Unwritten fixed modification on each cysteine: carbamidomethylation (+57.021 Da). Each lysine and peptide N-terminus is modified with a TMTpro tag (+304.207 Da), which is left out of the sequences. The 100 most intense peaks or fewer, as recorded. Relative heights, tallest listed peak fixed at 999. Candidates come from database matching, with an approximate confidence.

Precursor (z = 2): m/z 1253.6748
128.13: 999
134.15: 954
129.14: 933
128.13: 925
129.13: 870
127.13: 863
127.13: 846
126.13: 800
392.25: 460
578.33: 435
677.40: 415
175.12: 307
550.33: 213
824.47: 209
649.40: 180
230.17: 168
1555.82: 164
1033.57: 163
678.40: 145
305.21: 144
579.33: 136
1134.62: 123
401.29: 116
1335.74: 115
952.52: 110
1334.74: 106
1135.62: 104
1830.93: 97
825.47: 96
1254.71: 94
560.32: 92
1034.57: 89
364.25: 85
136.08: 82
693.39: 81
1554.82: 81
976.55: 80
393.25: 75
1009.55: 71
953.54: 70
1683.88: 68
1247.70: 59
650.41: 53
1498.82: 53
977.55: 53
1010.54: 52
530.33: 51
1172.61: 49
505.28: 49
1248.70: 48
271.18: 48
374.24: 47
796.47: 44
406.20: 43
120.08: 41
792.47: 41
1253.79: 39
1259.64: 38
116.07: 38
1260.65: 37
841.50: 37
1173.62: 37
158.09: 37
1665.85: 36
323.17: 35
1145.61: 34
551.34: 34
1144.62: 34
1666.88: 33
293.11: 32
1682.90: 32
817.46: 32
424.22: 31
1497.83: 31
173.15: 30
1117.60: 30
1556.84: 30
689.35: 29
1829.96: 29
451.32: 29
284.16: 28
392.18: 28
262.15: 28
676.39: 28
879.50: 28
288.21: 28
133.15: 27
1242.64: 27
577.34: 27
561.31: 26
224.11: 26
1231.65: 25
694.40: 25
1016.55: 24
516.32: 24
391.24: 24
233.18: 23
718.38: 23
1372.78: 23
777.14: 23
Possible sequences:
- SWVFQGYSLTGPSVYELIR (prob. 99%)
Chemical formula: C112[13C]7H177N25[15N]2O32
Error: +4.9 ppm
Share of listed intensity explained: 89%
Cleavages seen: 18 of 18
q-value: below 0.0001
Protein's organism: Mus musculus
Identified fragments:
120.08 → imm. F
126.13 → reporter ion
127.13 → reporter ion
127.13 → reporter ion
128.13 → reporter ion
128.13 → reporter ion
129.13 → reporter ion
129.14 → reporter ion
133.15 → reporter ion
134.15 → reporter ion
136.08 → imm. Y
158.09 → y(1)-NH3
175.12 → y(1)
271.18 → y(2)-NH3
284.16 → PSV internal
288.21 → y(2)
293.11 → YE internal
305.21 → cleaved tag
364.25 → a(1)
392.18 → VYE internal
392.25 → b(1)
393.25 → b(1) iso1
401.29 → y(3)
530.33 → y(4)
550.33 → a(2)
560.32 → b(2)-H2O
578.33 → b(2)
579.33 → b(2) iso1
649.40 → a(3)
650.41 → a(3) iso1
677.40 → b(3)
678.40 → b(3) iso1
689.35 → PSVYEL internal
693.39 → y(5)
694.40 → y(5) iso1
792.47 → y(6)
796.47 → a(4)
824.47 → b(4)
825.47 → b(4) iso1
879.50 → y(7)
952.52 → b(5)
976.55 → y(8)
977.55 → y(8) iso1
1009.55 → b(6)
1010.54 → b(6) iso1
1016.55 → y(9)-NH3
1033.57 → y(9)
1034.57 → y(9) iso1
1117.60 → y(10)-NH3
1134.62 → y(10)
1135.62 → y(10) iso1
1144.62 → a(7)
1172.61 → b(7)
1231.65 → a(8)
1247.70 → y(11)
1248.70 → y(11) iso1
1259.64 → b(8)
1260.65 → b(8) iso1
1334.74 → y(12)
1335.74 → y(12) iso1
1554.82 → y(14)
1665.85 → y(15)-NH3
1682.90 → y(15)
1829.96 → y(16)

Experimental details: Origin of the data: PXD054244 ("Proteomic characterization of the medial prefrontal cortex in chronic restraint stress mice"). The sample was taken from Mus musculus. Recorded for this sample: material: medial prefrontal cortex. The protease here was trypsin. For these measurements the instrument was Orbitrap Fusion Lumos.